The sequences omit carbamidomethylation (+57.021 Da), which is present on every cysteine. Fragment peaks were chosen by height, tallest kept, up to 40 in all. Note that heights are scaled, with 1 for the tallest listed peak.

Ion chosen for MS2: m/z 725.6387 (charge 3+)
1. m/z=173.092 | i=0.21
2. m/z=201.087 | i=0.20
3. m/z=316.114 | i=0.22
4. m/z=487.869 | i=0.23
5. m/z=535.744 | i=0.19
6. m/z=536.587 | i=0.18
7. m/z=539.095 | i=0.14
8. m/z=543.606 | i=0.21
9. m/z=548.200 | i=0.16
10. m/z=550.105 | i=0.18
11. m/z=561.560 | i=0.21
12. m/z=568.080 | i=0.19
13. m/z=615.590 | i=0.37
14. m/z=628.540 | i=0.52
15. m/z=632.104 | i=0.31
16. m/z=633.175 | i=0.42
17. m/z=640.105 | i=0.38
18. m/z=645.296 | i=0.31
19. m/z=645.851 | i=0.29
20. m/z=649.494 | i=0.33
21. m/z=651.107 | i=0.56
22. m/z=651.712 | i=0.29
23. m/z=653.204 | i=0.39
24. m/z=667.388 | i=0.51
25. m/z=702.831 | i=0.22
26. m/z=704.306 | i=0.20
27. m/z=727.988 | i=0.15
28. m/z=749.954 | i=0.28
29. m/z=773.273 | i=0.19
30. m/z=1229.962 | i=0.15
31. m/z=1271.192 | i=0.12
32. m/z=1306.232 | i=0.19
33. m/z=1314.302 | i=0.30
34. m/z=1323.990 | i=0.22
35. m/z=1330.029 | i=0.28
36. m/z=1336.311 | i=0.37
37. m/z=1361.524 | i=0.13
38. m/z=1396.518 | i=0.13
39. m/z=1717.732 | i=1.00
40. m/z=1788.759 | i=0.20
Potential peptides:
  AEDAAPDTSHQSSNTSDEGGAK	low
Precursor neutral mass: 2173.894 Da
Peak labels:
m/z 173.092: a2
m/z 201.087: b2
m/z 316.114: b3
m/z 645.296: y7-18
m/z 1717.732: y17
m/z 1788.759: y18

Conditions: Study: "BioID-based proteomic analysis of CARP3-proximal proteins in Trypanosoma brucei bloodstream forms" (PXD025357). Sample from Trypanosoma brucei. Conditions of this sample: material: cells; time: bloodstream form. Enzyme: trypsin. The instrument was Q Exactive. Processing: isotope clusters collapsed and converted to charge 1; other peaks left as measured.